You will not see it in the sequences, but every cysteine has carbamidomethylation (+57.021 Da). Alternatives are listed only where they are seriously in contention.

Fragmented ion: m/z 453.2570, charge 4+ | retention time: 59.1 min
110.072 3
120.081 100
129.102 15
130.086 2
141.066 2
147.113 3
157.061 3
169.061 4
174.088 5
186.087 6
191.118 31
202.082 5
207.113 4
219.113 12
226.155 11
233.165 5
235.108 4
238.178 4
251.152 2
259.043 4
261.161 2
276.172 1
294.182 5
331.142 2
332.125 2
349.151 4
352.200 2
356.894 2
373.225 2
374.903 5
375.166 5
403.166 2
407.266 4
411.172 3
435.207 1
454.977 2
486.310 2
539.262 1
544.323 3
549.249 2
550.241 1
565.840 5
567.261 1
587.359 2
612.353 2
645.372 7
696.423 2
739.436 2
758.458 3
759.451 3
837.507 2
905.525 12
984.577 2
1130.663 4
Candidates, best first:
- FANSFIPKFITHLFK [very strong, 99%]
Monoisotopic mass: 1808.9978 Da
From protein: Vacuolar protein sorting-associated protein 53 homolog (VPS53, Q5VIR6)
Protein positions: 670-684
Protein's organism: Homo sapiens
Fragment assignments: 120.081 = imm(F) | 191.118 = a2 | 129.102 = y1-H2O | 219.113 = b2 | 905.525 = y7 | 226.155 = internal PK | 645.372 = y5 | 186.087 = internal AN | 565.840 = y9²⁺ | 174.088 = internal NS-CO | 202.082 = internal NS | 233.165 = internal FI-CO | 294.182 = y2 | 407.266 = y3 | 235.108 = internal SF | 1130.663 = y9 | 207.113 = internal SF-CO | 349.151 = internal NSF | 147.113 = y1 | 758.458 = y6 | 544.323 = y4 | 110.072 = imm(H) | 331.142 = internal NSF-H2O | 739.436 = y12²⁺ | 352.200 = internal ITH | 403.166 = b4-NH3 | 549.249 = b5-H2O | 373.225 = internal PKF | 130.086 = y1-NH3 | 251.152 = internal HL | 587.359 = internal PKFIT | 261.161 = internal FI | 486.310 = internal FIPK | 276.172 = y2-H2O | 567.261 = b5 | 539.262 = a5

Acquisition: The specimen is from Homo sapiens. Proteins were digested with trypsin. The experiment used HCD for fragmentation.